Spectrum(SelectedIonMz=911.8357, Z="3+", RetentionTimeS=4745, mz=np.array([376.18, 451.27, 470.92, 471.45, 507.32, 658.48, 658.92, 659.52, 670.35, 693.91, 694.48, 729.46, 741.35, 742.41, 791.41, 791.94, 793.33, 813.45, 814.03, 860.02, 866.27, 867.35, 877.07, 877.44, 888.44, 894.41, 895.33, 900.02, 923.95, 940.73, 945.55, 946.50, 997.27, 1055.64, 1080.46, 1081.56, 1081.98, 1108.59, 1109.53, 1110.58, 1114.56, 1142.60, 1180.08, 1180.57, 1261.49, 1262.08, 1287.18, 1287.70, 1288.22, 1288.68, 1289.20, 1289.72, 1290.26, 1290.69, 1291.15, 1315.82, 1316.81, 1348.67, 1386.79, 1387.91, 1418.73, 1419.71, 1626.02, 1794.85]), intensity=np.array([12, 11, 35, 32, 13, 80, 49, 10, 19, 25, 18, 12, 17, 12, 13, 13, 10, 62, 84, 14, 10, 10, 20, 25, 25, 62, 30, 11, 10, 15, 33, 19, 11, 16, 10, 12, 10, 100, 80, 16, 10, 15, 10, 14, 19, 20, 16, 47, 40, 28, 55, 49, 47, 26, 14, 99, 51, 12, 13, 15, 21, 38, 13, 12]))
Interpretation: [TMTpro]-AMYAFGYPAAAPYDGK[TMTpro]K[TMTpro] 99%
Molecular formula: C110[13C]21H196N22[15N]6O32S | Calculated monoisotopic mass: 2732.4818 Da | Intensity explained: 47% | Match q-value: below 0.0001 | Species: Streptomyces formicae | Order not shown by the fragments: P8-A9, P12-Y13, G15-K16
Fragment assignments: 376.18: b1 | 451.27: y1 | 470.92: y3^2+ | 507.32: b2 | 658.48: y6^2+ | 670.35: b3 | 693.91: y7^2+ | 729.46: y8^2+ | 741.35: b4 | 813.45: y10^2+ | 888.44: b5 | 923.95: y12^2+ | 940.73: y3 | 945.55: b6 | 946.50: b6 M+1 | 997.27: y13^2+ | 1055.64: y4 | 1108.59: b7 | 1109.53: b7 M+1 | 1114.56: y15^2+ | 1180.08: y16^2+ | 1315.82: y6 | 1316.81: y6 M+1 | 1386.79: y7 | 1418.73: b11 | 1626.02: y10

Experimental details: The biological material was derived from Streptomyces formicae. Conditions of this sample: material: whole-cell biomass; medium: SFM agar; time: 5 days growth. Digested with trypsin. MS instrument: Orbitrap Eclipse | fragmentation: CID. Fragment masses are of low resolution, good to about 0.5 m/z.